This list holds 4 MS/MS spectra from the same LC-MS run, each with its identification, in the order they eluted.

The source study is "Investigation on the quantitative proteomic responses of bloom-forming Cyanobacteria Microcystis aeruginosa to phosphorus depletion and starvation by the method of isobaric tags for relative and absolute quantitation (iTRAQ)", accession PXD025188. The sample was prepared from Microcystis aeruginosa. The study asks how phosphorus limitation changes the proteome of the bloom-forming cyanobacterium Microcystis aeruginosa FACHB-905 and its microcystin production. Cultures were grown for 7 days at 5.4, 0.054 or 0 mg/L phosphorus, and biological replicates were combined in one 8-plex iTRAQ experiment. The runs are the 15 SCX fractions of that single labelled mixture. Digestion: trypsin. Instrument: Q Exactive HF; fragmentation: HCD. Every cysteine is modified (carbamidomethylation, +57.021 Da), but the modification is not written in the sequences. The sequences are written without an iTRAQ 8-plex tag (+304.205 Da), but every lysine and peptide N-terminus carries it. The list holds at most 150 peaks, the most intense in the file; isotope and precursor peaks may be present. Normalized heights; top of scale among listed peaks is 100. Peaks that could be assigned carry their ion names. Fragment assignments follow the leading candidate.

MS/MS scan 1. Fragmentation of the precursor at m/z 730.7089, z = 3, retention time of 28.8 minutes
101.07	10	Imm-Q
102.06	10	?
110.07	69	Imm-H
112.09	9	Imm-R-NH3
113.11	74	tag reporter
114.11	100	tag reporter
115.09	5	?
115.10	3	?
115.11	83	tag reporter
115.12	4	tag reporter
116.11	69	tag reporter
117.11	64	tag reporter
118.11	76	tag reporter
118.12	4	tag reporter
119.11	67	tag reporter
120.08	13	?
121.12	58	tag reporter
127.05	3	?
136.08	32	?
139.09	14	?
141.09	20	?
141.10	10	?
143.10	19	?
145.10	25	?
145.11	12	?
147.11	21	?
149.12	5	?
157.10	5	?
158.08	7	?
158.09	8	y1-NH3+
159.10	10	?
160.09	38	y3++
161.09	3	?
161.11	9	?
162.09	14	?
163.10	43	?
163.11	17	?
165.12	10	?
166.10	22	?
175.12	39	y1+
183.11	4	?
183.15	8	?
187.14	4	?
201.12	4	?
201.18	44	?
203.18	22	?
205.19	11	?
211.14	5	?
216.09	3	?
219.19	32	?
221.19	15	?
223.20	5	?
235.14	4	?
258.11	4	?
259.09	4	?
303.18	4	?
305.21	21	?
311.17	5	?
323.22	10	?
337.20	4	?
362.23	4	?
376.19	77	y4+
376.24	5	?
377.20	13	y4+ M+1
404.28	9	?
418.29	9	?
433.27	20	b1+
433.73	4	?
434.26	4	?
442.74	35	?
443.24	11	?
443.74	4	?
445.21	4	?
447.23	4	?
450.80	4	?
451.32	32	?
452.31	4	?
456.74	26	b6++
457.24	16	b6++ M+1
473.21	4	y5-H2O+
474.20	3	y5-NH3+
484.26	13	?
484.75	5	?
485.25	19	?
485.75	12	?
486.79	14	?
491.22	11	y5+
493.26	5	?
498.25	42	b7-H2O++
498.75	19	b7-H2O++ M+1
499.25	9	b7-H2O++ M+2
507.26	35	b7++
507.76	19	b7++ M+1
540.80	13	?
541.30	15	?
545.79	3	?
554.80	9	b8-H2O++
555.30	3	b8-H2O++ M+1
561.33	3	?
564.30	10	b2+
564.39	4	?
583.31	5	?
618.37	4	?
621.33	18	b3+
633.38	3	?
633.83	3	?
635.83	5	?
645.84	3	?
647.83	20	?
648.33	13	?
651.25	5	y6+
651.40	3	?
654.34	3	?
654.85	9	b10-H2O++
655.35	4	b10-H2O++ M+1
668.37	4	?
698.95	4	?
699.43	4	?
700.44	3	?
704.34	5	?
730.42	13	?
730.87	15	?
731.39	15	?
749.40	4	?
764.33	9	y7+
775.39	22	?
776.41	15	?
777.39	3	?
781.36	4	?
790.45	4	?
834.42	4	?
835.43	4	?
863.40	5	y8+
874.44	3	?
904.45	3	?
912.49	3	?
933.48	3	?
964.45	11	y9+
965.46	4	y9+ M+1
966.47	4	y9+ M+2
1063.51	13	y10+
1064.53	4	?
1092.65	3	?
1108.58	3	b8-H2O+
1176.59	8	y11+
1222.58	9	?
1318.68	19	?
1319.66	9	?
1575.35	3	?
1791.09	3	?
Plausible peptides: {"QMGPGHTIVTVLCDGGSR picked at isotope +1": 0.99}
Monoisotopic mass: 2188.1036 Da
Backbone bonds with an ion: 14 of 17
Protein: cysteine synthase (cysM, B0JSI1)
Species: Microcystis aeruginosa
Stretches of unproven order: P4-H6, G16-S17

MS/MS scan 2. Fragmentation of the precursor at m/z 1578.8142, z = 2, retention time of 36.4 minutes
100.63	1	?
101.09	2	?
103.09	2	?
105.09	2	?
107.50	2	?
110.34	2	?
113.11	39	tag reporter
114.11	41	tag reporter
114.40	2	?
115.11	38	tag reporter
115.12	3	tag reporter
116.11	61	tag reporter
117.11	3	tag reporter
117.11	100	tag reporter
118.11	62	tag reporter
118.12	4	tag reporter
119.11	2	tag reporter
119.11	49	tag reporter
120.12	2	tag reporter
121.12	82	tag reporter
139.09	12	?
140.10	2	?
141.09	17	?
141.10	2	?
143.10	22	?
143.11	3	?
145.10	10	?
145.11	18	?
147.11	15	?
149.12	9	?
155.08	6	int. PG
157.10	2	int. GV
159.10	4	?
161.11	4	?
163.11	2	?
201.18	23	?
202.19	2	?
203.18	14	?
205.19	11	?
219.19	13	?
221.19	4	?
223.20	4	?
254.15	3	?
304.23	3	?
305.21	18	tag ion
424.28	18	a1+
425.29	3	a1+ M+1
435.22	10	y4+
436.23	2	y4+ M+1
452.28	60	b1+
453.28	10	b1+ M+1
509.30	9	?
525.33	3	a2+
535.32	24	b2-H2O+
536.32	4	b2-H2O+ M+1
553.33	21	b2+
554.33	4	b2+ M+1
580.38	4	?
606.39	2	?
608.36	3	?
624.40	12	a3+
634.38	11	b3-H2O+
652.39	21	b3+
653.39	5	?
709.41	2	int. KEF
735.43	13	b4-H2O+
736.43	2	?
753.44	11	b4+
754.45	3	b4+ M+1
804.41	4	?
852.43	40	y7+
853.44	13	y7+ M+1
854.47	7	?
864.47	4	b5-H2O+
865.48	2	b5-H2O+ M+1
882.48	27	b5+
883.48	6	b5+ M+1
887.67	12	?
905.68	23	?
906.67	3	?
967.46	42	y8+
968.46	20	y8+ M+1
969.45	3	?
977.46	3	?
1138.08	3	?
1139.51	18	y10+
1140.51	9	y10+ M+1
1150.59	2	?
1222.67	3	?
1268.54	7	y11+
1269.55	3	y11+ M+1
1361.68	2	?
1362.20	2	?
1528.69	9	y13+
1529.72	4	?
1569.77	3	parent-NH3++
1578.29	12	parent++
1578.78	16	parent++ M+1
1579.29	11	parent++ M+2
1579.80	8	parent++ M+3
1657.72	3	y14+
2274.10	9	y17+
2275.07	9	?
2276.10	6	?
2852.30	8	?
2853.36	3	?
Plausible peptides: {"FTVTEPSKEFIEGDDRFNPGVY picked at isotope +1": 0.99}
Monoisotopic mass: 3154.6073 Da
Backbone bonds with an ion: 12 of 21
Protein: Photosystem II extrinsic protein U (psbU, B0JNP1)
Species: Microcystis aeruginosa
Stretches of unproven order: P6-K8, F10-I11, G13-D14, R16-N18, P19-Y22

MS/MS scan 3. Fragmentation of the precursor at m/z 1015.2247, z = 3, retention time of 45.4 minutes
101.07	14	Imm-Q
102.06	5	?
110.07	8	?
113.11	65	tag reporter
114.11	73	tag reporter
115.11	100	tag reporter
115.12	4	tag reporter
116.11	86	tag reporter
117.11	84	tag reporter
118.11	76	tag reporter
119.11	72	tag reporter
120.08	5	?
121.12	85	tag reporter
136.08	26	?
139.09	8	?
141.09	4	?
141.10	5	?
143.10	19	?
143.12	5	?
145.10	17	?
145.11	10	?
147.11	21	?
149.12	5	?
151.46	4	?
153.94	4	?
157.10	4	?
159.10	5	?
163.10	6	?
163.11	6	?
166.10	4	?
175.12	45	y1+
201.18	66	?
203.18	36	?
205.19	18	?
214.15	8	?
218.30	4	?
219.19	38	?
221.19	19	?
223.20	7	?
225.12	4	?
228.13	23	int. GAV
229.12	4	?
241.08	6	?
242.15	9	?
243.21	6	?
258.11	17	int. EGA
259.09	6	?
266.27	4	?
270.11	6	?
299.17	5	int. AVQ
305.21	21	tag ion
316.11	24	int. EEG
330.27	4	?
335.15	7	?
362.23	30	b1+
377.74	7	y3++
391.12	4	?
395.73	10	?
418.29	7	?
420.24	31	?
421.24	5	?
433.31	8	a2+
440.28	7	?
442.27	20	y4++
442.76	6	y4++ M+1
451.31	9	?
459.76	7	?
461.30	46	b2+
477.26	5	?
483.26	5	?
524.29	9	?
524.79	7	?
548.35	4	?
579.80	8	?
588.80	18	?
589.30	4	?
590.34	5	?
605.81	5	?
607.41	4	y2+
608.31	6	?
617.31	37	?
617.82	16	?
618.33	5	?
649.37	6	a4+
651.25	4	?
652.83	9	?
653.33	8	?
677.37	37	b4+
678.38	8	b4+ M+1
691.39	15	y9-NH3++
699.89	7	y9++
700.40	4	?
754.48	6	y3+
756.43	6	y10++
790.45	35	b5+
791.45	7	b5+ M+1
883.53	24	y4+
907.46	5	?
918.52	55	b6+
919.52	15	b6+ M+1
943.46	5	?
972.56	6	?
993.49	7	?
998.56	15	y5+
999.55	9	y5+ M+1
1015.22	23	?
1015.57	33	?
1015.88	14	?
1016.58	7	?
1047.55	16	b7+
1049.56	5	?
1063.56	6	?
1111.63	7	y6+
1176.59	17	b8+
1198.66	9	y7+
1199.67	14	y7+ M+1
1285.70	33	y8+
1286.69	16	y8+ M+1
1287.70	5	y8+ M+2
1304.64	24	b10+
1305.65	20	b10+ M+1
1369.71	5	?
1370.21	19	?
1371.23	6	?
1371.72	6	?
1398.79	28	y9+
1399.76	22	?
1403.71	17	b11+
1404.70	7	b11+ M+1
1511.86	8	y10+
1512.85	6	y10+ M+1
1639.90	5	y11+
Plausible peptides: {"GVSELQEEGAVQILSSIDEFKR picked at isotope +1": 0.98}
Monoisotopic mass: 3041.6495 Da
Backbone bonds with an ion: 19 of 21
Protein: Peptide chain release factor 3 (prfC, B0JIY7)
Species: Microcystis aeruginosa
Stretches of unproven order: S3-E4, G9-A10

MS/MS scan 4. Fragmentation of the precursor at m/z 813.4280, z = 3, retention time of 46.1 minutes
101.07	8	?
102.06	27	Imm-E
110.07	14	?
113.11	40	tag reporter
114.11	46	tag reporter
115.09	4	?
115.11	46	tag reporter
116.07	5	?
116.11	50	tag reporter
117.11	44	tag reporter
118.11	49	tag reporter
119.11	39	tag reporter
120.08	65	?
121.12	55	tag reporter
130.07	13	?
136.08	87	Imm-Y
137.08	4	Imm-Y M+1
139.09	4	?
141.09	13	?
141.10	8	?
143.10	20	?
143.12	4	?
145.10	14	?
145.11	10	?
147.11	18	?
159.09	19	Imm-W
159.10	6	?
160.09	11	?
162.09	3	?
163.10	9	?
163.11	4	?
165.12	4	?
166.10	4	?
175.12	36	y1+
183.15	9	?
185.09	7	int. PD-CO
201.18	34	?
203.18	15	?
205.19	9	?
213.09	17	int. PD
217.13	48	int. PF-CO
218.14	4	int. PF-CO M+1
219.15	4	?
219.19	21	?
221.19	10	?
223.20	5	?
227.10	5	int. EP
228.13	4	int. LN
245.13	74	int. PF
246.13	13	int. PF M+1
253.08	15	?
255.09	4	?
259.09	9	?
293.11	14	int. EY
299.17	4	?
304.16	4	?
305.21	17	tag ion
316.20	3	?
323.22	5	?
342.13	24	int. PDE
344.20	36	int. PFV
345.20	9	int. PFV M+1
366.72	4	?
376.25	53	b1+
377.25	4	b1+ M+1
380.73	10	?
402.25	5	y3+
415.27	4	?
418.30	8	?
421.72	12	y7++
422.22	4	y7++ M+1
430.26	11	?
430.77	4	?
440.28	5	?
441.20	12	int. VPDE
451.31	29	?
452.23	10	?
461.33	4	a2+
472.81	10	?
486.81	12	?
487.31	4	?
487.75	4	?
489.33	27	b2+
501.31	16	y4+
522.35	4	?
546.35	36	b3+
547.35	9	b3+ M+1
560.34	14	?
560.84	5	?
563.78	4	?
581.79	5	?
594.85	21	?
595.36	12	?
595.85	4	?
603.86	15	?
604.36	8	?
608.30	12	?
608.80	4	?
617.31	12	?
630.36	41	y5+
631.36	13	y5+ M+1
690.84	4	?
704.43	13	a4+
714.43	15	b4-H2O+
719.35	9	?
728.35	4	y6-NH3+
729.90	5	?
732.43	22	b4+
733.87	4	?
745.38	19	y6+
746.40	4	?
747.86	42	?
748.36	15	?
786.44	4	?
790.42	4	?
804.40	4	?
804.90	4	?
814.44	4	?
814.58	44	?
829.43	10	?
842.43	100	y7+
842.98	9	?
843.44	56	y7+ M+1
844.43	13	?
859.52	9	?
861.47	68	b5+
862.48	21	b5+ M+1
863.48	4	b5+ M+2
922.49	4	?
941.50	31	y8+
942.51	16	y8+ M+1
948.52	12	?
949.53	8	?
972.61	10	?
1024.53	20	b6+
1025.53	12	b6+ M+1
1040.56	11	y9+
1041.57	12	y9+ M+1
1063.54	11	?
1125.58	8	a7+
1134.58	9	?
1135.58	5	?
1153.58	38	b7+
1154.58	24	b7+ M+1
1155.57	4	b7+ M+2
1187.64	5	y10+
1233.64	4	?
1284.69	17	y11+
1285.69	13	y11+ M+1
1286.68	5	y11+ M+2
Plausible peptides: {"ALGWEYEPFVVPDEVLNR picked at isotope +1": 0.99}
Monoisotopic mass: 2436.2632 Da
Backbone bonds with an ion: 16 of 17
Protein: Transketolase (MAE_14970, B0JUD1)
Species: Microcystis aeruginosa
Stretches of unproven order: L16-N17